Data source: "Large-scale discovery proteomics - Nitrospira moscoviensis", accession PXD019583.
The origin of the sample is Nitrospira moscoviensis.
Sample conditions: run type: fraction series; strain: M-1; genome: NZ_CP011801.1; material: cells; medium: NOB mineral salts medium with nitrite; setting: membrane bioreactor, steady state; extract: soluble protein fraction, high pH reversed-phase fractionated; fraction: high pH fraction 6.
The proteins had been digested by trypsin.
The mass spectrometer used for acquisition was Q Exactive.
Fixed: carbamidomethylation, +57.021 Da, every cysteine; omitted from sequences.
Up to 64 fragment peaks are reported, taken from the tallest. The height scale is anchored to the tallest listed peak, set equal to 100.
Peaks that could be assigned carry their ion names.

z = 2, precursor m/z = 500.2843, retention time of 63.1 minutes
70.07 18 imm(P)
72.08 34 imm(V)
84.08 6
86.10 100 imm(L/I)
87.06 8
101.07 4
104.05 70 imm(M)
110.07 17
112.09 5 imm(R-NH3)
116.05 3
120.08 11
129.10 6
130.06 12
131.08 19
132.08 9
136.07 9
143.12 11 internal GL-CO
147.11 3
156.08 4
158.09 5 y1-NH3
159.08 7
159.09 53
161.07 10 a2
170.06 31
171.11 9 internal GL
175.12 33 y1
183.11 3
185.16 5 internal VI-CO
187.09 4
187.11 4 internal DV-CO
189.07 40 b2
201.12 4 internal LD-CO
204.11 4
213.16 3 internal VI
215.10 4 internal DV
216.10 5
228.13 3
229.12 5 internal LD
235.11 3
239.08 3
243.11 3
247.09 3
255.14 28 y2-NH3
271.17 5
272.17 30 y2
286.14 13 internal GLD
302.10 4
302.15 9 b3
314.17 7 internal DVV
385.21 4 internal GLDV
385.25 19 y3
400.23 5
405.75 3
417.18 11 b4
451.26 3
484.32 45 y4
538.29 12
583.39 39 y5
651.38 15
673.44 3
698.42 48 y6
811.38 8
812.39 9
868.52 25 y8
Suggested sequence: MGLDVVIPR
How sure: 99%
Modified residues: none; Matched intensity: 68%; Bond coverage: 8 of 8; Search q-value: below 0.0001; From protein: Coproporphyrinogen III oxidase (hemY, A0A0K2G9A8); Protein positions: 136-144; Precursor neutral mass: 998.554 Da; Order not fixed by the main ion series: none